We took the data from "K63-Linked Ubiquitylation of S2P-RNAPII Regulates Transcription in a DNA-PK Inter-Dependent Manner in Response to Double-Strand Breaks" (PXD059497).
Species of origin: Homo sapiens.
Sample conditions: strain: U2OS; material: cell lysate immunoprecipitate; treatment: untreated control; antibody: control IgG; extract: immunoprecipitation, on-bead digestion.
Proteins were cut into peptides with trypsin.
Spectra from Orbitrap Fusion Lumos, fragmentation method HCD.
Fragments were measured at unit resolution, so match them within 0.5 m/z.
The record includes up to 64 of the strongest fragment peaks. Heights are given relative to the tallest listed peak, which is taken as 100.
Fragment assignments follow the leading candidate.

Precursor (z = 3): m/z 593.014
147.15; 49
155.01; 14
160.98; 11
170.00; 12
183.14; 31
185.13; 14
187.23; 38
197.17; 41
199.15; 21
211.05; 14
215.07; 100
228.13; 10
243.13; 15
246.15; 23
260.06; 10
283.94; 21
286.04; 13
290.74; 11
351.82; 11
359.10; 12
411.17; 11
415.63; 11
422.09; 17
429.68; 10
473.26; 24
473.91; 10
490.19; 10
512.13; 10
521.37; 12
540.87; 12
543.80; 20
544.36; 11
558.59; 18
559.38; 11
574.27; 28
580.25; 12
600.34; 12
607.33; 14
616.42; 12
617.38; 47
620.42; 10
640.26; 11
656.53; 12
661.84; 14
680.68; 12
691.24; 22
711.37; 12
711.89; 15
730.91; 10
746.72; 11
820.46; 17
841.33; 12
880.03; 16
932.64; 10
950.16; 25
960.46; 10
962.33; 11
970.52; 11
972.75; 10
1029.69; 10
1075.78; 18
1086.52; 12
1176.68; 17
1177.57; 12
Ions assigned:
147.15,y1
215.07,a2
243.13,b2
246.15,y2
359.10,y3
473.26,y4
543.80,y10++ or b10++
617.38,y11++
620.42,y5
691.24,b6 or y6
711.89,y13++
932.64,y8
1029.69,y9
1086.52,b10 or y10
Ranked matches:
* ELLTSFGPLKAFNLVK: 99%
Mods: none | Share of listed intensity explained: 33% | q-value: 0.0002 | Protein's organism: Homo sapiens | Order taken from the database: E1-L2, T4-S5, F6-G7, L9-A11